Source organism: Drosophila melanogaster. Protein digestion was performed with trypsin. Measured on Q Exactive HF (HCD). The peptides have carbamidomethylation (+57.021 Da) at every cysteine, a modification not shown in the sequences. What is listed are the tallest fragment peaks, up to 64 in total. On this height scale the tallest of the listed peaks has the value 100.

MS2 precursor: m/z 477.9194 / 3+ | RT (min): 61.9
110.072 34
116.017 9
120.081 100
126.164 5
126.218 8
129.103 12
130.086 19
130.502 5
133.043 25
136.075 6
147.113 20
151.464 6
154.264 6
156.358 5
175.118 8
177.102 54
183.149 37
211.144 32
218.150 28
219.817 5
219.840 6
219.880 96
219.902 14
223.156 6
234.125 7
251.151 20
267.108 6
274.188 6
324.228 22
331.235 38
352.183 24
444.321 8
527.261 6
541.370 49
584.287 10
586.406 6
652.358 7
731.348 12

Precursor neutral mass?
Taking the proton mass 1.00728 off the m/z and then multiplying by 3 gives 1430.736 Da.

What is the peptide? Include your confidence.
GFLHEFCPILAK, confident, 99%

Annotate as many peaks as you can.
y1 (147.11), y2 (218.15), y3 (331.24), y4 (444.32), y5 (541.37), b5 (584.29), b6 (731.35), y1-H2O (129.10), y1-NH3 (130.09), a2 (177.10), int(PI-CO) (183.15), int(PI) (211.14), int(LH-CO) (223.16), int(LH) (251.15), int(HE) (267.11), int(PIL) (324.23), int(FLHE) (527.26), imm. H (110.07), imm. F (120.08), imm. C(cam) (133.04)

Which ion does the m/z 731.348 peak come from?
Identity of m/z 731.348: b6 - the first 6 residues (GFLHEF), charge 1+.

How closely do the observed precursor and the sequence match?
The computed m/z is 477.9200; the error is therefore -1.2 ppm.

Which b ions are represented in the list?
b5 and b6.

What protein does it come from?
NIF3-like protein 1 (anon-35F/36A, Q9NK57), residues 240 to 251.